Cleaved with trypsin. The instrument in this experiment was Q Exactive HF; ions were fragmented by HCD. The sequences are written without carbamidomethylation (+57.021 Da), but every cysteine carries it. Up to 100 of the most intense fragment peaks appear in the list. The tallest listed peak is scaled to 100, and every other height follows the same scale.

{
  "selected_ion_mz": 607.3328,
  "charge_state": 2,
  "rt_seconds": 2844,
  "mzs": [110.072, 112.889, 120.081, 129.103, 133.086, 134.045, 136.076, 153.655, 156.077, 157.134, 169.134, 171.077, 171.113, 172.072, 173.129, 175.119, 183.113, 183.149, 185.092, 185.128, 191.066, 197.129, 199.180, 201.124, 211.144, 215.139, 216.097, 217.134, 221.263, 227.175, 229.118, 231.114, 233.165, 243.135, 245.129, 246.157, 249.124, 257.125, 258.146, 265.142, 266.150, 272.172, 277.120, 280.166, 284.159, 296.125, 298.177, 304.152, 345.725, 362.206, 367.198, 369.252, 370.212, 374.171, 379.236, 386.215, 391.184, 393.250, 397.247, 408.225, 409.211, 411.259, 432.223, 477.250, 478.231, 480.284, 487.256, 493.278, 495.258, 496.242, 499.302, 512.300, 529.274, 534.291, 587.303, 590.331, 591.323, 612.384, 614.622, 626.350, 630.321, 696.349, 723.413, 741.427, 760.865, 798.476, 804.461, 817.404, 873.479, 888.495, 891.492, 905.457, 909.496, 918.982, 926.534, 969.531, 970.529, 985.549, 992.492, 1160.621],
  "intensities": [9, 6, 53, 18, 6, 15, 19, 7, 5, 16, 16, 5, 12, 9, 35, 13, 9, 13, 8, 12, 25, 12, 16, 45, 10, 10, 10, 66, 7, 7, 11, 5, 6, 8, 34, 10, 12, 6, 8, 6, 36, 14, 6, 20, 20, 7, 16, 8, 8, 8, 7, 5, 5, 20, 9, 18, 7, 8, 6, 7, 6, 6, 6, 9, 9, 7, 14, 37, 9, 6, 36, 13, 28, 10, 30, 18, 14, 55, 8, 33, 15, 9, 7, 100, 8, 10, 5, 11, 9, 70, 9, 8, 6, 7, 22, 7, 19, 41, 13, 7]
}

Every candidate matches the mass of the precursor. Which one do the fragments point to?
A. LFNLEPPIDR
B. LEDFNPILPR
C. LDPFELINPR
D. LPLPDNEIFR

Choose C, LDPFELINPR. Ion matches (b and y): 2 for A, 3 for B, 10 for C and 2 for D.

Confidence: high
Ions assigned:
120.081: imm F
175.119: y1+
201.124: a2+
229.118: b2+
272.172: y2+
298.177: a3+
374.171: PFE internal
386.215: y3+
487.256: PFEL internal
493.278: y8++
499.302: y4+
612.384: y5+
723.413: y6-H2O+
741.427: y6+
888.495: y7+
985.549: y8+